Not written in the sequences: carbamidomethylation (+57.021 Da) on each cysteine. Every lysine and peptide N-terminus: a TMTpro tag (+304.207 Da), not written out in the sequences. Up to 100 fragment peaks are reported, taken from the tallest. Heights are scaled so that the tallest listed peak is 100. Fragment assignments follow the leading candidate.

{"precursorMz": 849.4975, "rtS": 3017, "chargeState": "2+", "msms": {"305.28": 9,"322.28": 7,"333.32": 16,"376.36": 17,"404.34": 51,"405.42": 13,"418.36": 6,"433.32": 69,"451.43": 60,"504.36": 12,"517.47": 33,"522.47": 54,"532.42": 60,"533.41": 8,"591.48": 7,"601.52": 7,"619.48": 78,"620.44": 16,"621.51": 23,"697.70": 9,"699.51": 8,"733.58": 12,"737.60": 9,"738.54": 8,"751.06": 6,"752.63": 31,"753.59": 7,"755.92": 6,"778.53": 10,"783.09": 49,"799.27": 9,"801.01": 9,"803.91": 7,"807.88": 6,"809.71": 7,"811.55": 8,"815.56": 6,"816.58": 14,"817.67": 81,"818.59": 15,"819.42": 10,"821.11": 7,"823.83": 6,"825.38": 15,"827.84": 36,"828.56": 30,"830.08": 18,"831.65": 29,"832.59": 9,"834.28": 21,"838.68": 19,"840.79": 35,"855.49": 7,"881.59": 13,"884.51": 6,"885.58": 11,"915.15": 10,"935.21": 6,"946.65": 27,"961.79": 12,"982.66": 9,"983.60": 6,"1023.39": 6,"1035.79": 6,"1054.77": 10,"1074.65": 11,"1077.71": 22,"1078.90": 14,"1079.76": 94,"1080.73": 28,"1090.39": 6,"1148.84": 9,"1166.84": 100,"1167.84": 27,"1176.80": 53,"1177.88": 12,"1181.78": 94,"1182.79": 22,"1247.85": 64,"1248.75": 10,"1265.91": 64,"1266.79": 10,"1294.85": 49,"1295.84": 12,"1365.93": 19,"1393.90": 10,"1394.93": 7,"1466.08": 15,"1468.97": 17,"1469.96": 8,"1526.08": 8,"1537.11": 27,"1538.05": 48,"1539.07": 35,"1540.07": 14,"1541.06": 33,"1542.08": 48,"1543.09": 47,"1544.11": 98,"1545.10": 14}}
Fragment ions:
451.43,y1
522.47,y2
621.51,y3
752.63,y4
881.59,y5
982.66,y6
1079.76,y7
1166.84,y8
1265.91,y9
433.32,b1
532.42,b2
619.48,b3
817.67,b5
946.65,b6
1077.71,b7
1176.80,b8
1247.85,b9
601.52,b3-H2O
699.51,b4-NH3
591.48,a3
840.79,p-H2O++
533.41,b2 isotope
620.44,b3 isotope
753.59,y4 isotope
818.59,b5 isotope
983.60,y6 isotope
1078.90,b7 isotope
1080.73,y7 isotope
1167.84,y8 isotope
1177.88,b8 isotope
1248.75,b9 isotope
1266.79,y9 isotope
Leading candidate: QVSPTEMVAK, very high, 99%
Mods: only the fixed ones
Elemental formula: C62[13C]14H130N14[15N]4O22S
Theoretical neutral mass: 1696.9679 Da
Bonds covered: 9 of 9
Species: Homo sapiens
Observed mass: 1696.980 Da

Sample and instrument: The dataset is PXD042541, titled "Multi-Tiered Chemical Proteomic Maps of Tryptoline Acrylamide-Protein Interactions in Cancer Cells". The sample originates from Homo sapiens. The study maps protein targets of stereochemically defined, alkyne-tagged tryptoline acrylamide electrophiles (stereoprobes) in human cancer cells. It combines protein-directed and cysteine-directed activity-based protein profiling of compound-treated cells. Each run appears to combine several compound treatments in one multiplexed sample. Sample details: strain: Ramos; material: cells. Digestion was done with trypsin. Fragmentation used: CID. MS2 resolution: low (0.5 m/z tolerance).